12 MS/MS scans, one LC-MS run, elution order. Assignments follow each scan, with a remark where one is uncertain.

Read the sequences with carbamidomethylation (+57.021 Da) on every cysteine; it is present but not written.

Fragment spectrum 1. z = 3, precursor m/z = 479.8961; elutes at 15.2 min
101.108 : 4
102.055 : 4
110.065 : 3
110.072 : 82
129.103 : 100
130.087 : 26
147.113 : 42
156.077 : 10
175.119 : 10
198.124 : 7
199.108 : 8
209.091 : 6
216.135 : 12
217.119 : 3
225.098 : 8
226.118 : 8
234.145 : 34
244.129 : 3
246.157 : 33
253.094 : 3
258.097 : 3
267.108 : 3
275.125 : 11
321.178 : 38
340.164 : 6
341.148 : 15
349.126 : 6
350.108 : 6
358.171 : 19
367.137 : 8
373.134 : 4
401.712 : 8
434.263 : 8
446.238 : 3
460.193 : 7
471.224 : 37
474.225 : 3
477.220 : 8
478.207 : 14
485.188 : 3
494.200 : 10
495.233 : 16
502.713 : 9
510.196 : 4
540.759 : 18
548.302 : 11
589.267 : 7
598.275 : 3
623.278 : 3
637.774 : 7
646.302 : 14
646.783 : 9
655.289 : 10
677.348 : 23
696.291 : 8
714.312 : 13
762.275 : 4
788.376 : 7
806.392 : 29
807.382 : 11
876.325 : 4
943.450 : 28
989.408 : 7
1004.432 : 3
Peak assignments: 147.11 -> y1 +K, 234.15 -> y2 +S, 321.18 -> y3 +S, 434.26 -> y4 +I, 548.30 -> y5 +N, 677.35 -> y6 +E, 806.39 -> y7 +E, 943.45 -> y8 +H, 540.76 -> y9++ +H, 655.29 -> y11++ +N[Deamidated]N, 244.13 -> b2 +KN[Deamidated], 358.17 -> b3 +N, 495.23 -> b4 +H, 1004.43 -> b8, 502.71 -> b8++, 129.10 -> y1-H2O, 130.09 -> y1-NH3, 217.12 -> y2-NH3, 788.38 -> y7-H2O, 589.27 -> y10-NH3++, 646.78 -> y11-NH3++, 226.12 -> b2-H2O, 340.16 -> b3-H2O, 341.15 -> b3-NH3, 477.22 -> b4-H2O, 478.21 -> b4-NH3, 494.20 -> b8-NH3++, 637.77 -> b11-NH3++, 101.11 -> a1, 216.14 -> a2, 474.23 -> parent-NH3+++, 267.11 -> internal-HE, 275.13 -> internal-HH, 367.14 -> internal-N[Deamidated]NH, 373.13 -> internal-EEN, 510.20 -> internal-HEEN, 102.06 -> imm. E, 110.07 -> imm. H
Suggested sequence: KN[Deamidated]NHHEENISSK
ID confidence: 0.50
Close rivals: KNN[Deamidated]HHEENISSK (0.45)

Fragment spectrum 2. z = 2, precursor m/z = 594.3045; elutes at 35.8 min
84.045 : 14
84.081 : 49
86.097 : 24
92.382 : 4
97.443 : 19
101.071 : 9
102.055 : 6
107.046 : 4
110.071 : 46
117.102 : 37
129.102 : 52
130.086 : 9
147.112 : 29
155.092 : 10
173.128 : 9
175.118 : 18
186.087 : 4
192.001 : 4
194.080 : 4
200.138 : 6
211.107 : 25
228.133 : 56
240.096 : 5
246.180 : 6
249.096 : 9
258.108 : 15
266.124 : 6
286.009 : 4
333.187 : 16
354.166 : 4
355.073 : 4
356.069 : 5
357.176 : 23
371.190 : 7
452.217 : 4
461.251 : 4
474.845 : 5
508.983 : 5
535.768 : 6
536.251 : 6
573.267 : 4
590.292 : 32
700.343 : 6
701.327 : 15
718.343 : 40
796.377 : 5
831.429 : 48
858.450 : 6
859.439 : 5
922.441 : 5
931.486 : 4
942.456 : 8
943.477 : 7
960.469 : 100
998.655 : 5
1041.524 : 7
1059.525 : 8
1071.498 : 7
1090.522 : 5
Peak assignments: 175.12 -> y1 +R, 333.19 -> y3 +SA, 461.25 -> y4 +Q, 590.29 -> y5 +Q[Deamidated], 718.34 -> y6 +Q, 831.43 -> y7 +L, 960.47 -> y8 +E, 228.13 -> b2 +VQ, 357.18 -> b3 +E, 942.46 -> b8, 573.27 -> y5-NH3, 701.33 -> y6-NH3, 1071.50 -> y9-NH3, 535.77 -> y9-H2O++, 536.25 -> y9-NH3++, 211.11 -> b2-NH3, 200.14 -> a2, 240.10 -> internal-QE-H2O, 258.11 -> internal-QE, 371.19 -> internal-QEL, 84.05 -> imm. E-H2O, 86.10 -> imm. L/I, 101.07 -> imm. Q, 102.06 -> imm. E
Suggested sequence: VQELQQ[Deamidated]QSAR
ID confidence: 0.65
Close rivals: VQELQQQ[Deamidated]SAR (0.35)

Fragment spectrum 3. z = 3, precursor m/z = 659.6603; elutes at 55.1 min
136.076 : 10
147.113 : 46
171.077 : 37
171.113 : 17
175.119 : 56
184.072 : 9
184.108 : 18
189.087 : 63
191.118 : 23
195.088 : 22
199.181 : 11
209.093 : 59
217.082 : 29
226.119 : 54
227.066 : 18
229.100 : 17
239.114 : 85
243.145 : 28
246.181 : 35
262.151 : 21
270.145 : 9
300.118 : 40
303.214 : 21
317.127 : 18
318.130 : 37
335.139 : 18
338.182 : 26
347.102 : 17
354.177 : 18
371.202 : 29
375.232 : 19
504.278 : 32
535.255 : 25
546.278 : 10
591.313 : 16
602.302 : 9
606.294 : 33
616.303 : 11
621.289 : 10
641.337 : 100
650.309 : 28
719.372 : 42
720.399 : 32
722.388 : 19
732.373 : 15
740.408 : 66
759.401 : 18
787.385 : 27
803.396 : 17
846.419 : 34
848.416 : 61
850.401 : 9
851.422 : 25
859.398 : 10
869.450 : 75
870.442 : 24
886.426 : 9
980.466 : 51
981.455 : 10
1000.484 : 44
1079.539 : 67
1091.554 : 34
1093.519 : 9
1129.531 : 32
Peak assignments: 147.11 -> y1 +K, 246.18 -> y2 +V, 535.26 -> y4 +CE, 606.29 -> y5 +A, 719.37 -> y6 +L, 848.42 -> y7 +E, 803.40 -> y14++, 243.15 -> b2 +NK, 371.20 -> b3 +Q, 886.43 -> b8, 1000.48 -> b9 +N, 226.12 -> b2-NH3, 354.18 -> b3-NH3, 262.15 -> b5-H2O++
Suggested sequence: NKQGLETDNKELACEVK as its M+1 isotope
ID confidence: 0.45
Close rivals: NKQGLETDN[Deamidated]KELACEVK (0.40)

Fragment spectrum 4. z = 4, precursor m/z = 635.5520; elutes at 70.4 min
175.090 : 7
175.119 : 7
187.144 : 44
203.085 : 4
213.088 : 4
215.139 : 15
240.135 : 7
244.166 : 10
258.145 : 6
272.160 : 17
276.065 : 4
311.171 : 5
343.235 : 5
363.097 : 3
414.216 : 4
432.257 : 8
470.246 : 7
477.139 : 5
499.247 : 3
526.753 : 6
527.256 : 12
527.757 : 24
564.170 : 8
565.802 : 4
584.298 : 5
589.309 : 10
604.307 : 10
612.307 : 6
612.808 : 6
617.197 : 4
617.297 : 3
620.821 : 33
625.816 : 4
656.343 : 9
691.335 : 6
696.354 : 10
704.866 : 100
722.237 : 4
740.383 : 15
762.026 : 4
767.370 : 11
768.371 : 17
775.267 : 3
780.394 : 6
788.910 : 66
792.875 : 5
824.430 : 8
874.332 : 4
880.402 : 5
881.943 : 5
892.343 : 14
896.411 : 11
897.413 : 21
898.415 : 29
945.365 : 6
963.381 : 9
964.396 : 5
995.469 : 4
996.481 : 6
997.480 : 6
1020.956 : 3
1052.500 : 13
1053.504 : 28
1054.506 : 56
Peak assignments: 589.31 -> y5, 620.82 -> y10++, 414.22 -> y10+++, 656.34 -> y11++ +A, 704.87 -> y12++ +P, 470.25 -> y12+++, 740.38 -> y13++ +A, 788.91 -> y14++ +P, 824.43 -> y15++ +A, 881.94 -> y16++ +D, 258.15 -> b3 +VAS, 892.34 -> b10, 963.38 -> b11 +A, 612.31 -> y10-NH3++, 696.35 -> y12-NH3++, 780.39 -> y14-NH3++, 240.14 -> b3-H2O, 311.17 -> b4-H2O, 874.33 -> b10-H2O, 945.37 -> b11-H2O, 276.07 -> internal-CD, 363.10 -> internal-SCD, 612.81 -> y10-NH3++ iso1
Suggested sequence: VASASGGSCDAPAPAPFNHRPGRPY
ID confidence: 0.90
Modifications: only the fixed ones; Matched intensity: 44%; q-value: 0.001

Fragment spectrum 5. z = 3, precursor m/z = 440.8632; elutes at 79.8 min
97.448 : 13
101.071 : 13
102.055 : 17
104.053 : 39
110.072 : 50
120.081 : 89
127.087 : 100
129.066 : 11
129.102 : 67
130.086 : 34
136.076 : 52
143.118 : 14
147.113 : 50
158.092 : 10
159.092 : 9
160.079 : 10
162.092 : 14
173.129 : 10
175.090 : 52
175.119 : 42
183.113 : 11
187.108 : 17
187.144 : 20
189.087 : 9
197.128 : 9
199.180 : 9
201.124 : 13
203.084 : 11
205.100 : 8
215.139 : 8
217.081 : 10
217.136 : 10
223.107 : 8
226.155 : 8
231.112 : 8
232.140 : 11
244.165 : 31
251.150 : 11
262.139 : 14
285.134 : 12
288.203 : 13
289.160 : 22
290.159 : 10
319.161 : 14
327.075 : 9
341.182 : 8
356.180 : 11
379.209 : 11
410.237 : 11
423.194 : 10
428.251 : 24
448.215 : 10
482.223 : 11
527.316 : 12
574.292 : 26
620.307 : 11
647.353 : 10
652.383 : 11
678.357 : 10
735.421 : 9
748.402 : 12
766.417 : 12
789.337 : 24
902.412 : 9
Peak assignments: 147.11 -> y1 +K, 262.14 -> y2 +D, 319.16 -> y3 +G, 482.22 -> y4 +Y, 789.34 -> y7 +GVE[Cation:Na], 902.41 -> y8 +L, 203.08 -> b2 +AM, 129.10 -> y1-H2O, 130.09 -> y1-NH3, 175.09 -> a2, 104.05 -> imm. M, 136.08 -> imm. Y
Suggested sequence: AMDTLGVEYGDK, carrying a sodium ion in place of a proton (+21.982 Da) at an undetermined site
ID confidence: 0.90

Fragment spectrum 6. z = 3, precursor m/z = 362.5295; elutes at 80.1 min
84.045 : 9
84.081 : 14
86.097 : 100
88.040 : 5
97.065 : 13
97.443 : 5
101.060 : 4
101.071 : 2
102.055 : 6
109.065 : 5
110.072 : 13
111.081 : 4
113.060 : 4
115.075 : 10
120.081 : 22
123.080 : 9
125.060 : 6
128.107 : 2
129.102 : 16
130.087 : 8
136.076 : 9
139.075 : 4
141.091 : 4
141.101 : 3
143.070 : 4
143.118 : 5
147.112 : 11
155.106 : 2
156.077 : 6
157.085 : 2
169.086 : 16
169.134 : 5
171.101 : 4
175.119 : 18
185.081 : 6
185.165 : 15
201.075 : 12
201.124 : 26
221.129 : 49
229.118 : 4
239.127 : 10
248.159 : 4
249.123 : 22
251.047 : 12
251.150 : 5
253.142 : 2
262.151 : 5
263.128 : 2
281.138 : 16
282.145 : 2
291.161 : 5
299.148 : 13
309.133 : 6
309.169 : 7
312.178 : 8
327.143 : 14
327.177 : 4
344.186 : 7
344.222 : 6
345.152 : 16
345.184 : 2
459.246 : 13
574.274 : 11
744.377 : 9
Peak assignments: 175.12 -> y1 +R, 312.18 -> y2 +H, 459.25 -> y3 +F, 574.27 -> y4 +D, 344.19 -> y5++ +L, 744.38 -> y6 +G, 185.17 -> a2, 84.05 -> imm. E-H2O, 86.10 -> imm. L/I, 88.04 -> imm. D, 102.06 -> imm. E, 110.07 -> imm. H, 120.08 -> imm. F
Suggested sequence: LVEGLDFHR
ID confidence: 0.90
Modifications: none; Matched intensity: 36%; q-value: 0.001

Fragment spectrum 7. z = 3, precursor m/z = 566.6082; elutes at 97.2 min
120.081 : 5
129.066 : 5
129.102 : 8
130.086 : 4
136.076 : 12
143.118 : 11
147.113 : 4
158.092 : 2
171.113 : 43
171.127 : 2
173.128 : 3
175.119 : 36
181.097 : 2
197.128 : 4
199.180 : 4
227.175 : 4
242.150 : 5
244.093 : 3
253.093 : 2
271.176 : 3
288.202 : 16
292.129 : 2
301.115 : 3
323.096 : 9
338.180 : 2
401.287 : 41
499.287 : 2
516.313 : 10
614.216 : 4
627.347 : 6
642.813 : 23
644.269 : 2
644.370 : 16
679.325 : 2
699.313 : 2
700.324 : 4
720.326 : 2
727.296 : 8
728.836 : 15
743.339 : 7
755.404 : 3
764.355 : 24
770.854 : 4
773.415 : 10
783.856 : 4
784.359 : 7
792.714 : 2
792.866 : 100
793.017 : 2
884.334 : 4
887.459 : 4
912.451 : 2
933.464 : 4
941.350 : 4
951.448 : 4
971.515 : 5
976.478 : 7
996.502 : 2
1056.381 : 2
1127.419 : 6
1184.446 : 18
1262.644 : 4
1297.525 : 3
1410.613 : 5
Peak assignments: 175.12 -> y1 +R, 288.20 -> y2 +L, 401.29 -> y3 +I, 516.31 -> y4 +D, 644.37 -> y5 +Q, 773.42 -> y6 +E, 971.52 -> y8 +PT, 1262.64 -> y10 +YQ, 700.32 -> y11++ +D[Cation:Na], 728.84 -> y12++ +G, 764.36 -> y13++ +A, 792.87 -> y14++ +G, 171.11 -> b2 +IG, 242.15 -> b3 +A, 727.30 -> b7, 1297.53 -> b12, 1410.61 -> b13 +I, 158.09 -> y1-NH3, 271.18 -> y2-NH3, 499.29 -> y4-NH3, 627.35 -> y5-NH3, 755.40 -> y6-H2O, 720.33 -> y12-NH3++, 783.86 -> y14-H2O++, 784.36 -> y14-NH3++, 143.12 -> a2, 129.07 -> internal-GA, 199.18 -> internal-IL-CO, 227.18 -> internal-IL, 244.09 -> internal-QD, 292.13 -> internal-YQ, 323.10 -> internal-GAGD[Cation:Na], 136.08 -> imm. Y
Suggested sequence: IGAGDYQPTEQDILR + a sodium ion in place of a proton (+21.982 Da) (site open)
ID confidence: 0.90

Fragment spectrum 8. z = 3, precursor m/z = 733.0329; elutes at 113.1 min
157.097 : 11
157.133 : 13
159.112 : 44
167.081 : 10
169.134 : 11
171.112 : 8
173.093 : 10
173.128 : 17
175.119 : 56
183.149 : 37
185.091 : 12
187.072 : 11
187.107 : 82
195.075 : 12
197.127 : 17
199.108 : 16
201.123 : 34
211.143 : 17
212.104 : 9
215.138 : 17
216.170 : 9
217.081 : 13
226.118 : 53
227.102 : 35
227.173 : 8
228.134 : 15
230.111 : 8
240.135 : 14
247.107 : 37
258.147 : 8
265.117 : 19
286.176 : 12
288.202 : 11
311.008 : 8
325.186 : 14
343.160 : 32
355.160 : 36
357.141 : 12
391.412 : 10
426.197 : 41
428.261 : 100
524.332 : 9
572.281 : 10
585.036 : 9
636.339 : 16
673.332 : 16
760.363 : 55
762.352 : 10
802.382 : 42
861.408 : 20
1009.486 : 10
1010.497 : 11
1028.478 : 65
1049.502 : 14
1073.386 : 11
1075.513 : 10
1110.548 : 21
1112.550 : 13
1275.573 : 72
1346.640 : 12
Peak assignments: 175.12 -> y1 +R, 572.28 -> y4 +YSF, 673.33 -> y5 +T, 760.36 -> y6 +S, 861.41 -> y7 +T, 1049.50 -> y9 +ST, 1275.57 -> y11 +PE, 1346.64 -> y12 +A, 187.11 -> b2 +SV, 286.18 -> b3 +V, 159.11 -> a2, 355.16 -> internal-PQE, 426.20 -> internal-PQEA, 636.34 -> internal-PLPQEA
Suggested sequence: SVVPLPQEAPESTTSTYSFR as its M+1 isotope
ID confidence: 0.99
Modifications: none; Matched intensity: 36%; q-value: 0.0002

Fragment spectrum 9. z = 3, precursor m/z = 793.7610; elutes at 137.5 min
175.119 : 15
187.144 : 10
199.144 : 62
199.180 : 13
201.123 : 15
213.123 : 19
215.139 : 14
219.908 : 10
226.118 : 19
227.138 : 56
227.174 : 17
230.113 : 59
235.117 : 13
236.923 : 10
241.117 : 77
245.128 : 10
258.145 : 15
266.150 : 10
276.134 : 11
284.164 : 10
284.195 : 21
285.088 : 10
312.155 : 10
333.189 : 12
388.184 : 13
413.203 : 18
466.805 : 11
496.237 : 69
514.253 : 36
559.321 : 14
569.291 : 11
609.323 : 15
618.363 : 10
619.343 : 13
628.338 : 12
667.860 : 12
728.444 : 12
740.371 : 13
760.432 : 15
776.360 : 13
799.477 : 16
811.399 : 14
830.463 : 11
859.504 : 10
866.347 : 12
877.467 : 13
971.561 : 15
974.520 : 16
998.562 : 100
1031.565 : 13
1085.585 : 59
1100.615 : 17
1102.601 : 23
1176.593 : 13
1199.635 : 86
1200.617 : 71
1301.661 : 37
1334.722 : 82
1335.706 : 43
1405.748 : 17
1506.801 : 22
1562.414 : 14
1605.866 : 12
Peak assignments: 175.12 -> y1 +R, 728.44 -> y7, 799.48 -> y8 +A, 971.56 -> y10 +AT, 1100.62 -> y11 +E, 619.34 -> y12++ +H, 1334.72 -> y13 +P, 667.86 -> y13++, 1405.75 -> y14 +A, 1506.80 -> y15 +T, 1605.87 -> y16 +V, 227.14 -> b2 +[Delta:H(2)C(2)]-IS, 284.16 -> b3 +G, 413.20 -> b4 +E, 514.25 -> b5 +T, 974.52 -> b9, 740.37 -> b14++, 266.15 -> b3-H2O, 496.24 -> b5-H2O, 609.32 -> b6-H2O, 199.14 -> a2, 230.11 -> internal-TAG, 284.20 -> internal-GII
Suggested sequence: [Delta:H(2)C(2)]-ISGETIFVTAPHEATAGIIGVNR
ID confidence: 0.90
Modifications: an acetaldehyde adduct on the N-terminus; Matched intensity: 41%; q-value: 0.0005

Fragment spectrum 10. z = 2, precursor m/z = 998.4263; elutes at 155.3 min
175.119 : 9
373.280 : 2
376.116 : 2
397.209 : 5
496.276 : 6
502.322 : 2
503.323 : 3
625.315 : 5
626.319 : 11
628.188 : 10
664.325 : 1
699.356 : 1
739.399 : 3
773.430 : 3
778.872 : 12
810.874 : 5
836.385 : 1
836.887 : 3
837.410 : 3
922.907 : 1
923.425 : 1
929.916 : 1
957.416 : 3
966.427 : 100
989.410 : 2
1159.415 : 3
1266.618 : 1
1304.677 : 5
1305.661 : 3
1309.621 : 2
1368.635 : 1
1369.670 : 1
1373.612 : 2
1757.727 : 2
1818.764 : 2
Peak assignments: 175.12 -> y1 +R, 810.87 -> y14++, 376.12 -> b3 +MED, 628.19 -> b5 +TE[Cation:Na], 1159.42 -> b10, 773.43 -> y7-CH4SO, 778.87 -> y14-CH4SO++, 1757.73 -> b16-CH4SO, 966.43 -> parent-CH4SO++, 989.41 -> parent-H2O++
Suggested sequence: MEDTEPFSAELLSAM[Oxidation]MR with a sodium ion in place of a proton (+21.982 Da); the site is not settled
ID confidence: 0.20
Close rivals: MEDTEPFSAELLSAMM[Oxidation]R with a sodium ion in place of a proton (+21.982 Da); the site is not settled (0.20)

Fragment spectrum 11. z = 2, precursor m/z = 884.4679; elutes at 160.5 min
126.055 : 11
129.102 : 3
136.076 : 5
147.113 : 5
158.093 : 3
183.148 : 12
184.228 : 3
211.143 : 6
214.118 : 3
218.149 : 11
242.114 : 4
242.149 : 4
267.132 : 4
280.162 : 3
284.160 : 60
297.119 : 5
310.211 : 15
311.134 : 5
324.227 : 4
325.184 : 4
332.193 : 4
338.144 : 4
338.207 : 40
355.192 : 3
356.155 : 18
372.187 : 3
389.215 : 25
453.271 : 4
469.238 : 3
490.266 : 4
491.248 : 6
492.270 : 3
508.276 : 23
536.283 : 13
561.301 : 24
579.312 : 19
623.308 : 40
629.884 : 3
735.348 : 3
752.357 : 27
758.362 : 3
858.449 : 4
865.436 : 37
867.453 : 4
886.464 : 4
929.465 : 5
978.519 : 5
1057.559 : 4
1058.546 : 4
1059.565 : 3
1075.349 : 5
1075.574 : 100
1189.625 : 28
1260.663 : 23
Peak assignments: 147.11 -> y1 +K, 218.15 -> y2 +A, 623.31 -> y5 +QNY, 752.36 -> y6 +E, 865.44 -> y7 +I, 129.10 -> y1-H2O, 136.08 -> imm. Y
Suggested sequence: FVKERIEIEQNYAK as its M+1 isotope
ID confidence: 0.35

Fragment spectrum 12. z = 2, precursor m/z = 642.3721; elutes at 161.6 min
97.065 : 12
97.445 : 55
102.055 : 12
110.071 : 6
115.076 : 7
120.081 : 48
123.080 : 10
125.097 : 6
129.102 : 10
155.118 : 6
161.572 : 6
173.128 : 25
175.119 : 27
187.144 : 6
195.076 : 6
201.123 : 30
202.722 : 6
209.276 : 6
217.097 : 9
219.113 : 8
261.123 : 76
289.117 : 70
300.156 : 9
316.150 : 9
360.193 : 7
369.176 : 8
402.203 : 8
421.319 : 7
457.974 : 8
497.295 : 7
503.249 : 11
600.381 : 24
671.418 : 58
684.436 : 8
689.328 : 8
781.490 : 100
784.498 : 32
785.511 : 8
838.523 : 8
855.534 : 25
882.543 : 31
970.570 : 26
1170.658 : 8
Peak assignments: 175.12 -> y1 +R, 684.44 -> y6, 781.49 -> y7 +P, 882.54 -> y8 +T, 289.12 -> b2 +[Delta:H(2)C(2)]-DF, 402.20 -> b3 +L, 503.25 -> b4 +T, 261.12 -> a2, 173.13 -> internal-LS-CO, 201.12 -> internal-LS, 120.08 -> imm. F
Suggested sequence: [Delta:H(2)C(2)]-DFLTPPLLSVR
ID confidence: 0.75

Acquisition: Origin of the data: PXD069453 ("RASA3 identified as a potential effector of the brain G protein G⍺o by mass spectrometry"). The sample under study is from Mus musculus. The study asks whether activated Gαo directly binds effector proteins in the brain. Gαo complexes were immunopurified from mouse brain lysates pretreated with GDP or GTPγS, with control IgG immunoprecipitations as negative controls, in triplicate, and analysed by LC-MS/MS to find proteins enriched with active Gαo. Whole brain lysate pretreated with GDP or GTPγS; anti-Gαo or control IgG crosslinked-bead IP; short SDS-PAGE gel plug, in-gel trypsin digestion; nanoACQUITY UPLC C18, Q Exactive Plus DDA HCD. Experimental condition: material: whole brain lysate immunoprecipitate; treatment: anti-Gαo IP, GTPγS; dose: 100 µM nucleotide; extract: gel plug in-gel tryptic digest. The proteins were cleaved with trypsin. Instrument used: Q Exactive Plus. Fragmentation used: HCD.